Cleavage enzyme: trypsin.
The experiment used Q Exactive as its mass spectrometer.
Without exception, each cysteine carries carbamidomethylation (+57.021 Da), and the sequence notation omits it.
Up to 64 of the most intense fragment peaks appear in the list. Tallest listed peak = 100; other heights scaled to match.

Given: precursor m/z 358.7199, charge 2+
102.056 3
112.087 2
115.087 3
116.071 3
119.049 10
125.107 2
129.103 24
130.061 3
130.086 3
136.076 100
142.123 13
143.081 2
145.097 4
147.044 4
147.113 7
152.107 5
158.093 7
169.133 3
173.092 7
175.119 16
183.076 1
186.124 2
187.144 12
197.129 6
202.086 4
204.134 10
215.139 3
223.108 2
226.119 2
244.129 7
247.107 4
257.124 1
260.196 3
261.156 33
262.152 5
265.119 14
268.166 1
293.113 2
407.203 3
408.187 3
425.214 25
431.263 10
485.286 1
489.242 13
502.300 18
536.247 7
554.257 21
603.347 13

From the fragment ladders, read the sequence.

The 2+ precursor ion, m/z 358.7199, has neutral mass 715.425 Da.

Stepping through the y ions from the C-terminus, beginning from water plus a proton (19.018):
y1 147.113: +128.095 = K
y2 204.134: +57.021 = G
y3 261.156: +57.022 = G
y5 431.263: +170.107 = tentatively A + V, or G + L/I, order unknown
y6 502.300: +71.037 = A
y7 603.347: +101.047 = T
Interval from the last y ion to the full peptide (MH+): 113.09 = L/I

Putting the steps together: LTA(170.107 Da)GGK. This is not a full sequence. L is written for L/I.

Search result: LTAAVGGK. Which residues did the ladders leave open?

The gap of 170.107 is AV, calculated 170.106.
Whole peptide: calculated 715.423 Da, measured 715.425.

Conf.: 99%
Identified fragments: 129.103 = y1-H2O+ | 130.086 = y1-NH3+ | 147.113 = y1+ | 186.124 = y2-H2O+ | 187.144 = a2+ | 197.129 = b2-H2O+ | 204.134 = y2+ | 215.139 = b2+ | 244.129 = y3-NH3+ | 261.156 = y3+ | 268.166 = b3-H2O+ | 431.263 = y5+ | 502.300 = y6+ | 603.347 = y7+